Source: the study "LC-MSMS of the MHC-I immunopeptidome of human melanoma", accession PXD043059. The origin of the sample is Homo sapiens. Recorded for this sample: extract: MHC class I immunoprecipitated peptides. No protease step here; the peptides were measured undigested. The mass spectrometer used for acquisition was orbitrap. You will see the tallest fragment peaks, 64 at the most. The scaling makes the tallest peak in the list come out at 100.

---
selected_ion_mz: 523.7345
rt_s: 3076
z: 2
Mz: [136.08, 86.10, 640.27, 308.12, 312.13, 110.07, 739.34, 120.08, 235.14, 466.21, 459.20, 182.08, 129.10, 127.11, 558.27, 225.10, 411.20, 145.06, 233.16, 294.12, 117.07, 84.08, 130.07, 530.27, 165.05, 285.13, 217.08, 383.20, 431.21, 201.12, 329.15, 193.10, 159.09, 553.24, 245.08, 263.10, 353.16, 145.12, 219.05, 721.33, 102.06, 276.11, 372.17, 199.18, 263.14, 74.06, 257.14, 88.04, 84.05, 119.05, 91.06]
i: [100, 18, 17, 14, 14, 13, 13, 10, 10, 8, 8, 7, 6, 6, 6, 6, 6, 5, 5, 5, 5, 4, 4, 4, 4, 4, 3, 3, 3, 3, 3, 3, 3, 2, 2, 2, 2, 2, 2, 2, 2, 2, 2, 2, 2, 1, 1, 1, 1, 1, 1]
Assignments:
y1: 182.08
y2: 329.15
y3: 466.21
y4: 553.24
y5: 640.27
y6: 739.34
b2: 145.06
b3: 308.12
y6-H2O: 721.33
a2: 117.07
internal SH: 225.10
internal YV-CO: 235.14
internal HF-CO: 257.14
internal YV: 263.14
internal HF: 285.13
internal SSH-H2O: 294.12
internal SSH: 312.13
internal SHF: 372.17
internal VSSH: 411.20
internal SSHF: 459.20
imm H: 110.07
imm F: 120.08
imm Y: 136.08
ID: SGYVSSHFY (99%)
Mods: none
Monoisotopic mass: 1045.4505 Da
Precursor mass error: +3.8 ppm
Share of listed intensity explained: 72%
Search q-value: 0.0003
Organism: Homo sapiens
Measured neutral mass: 1045.454 Da
Residues whose order the peaks leave open: S1-G2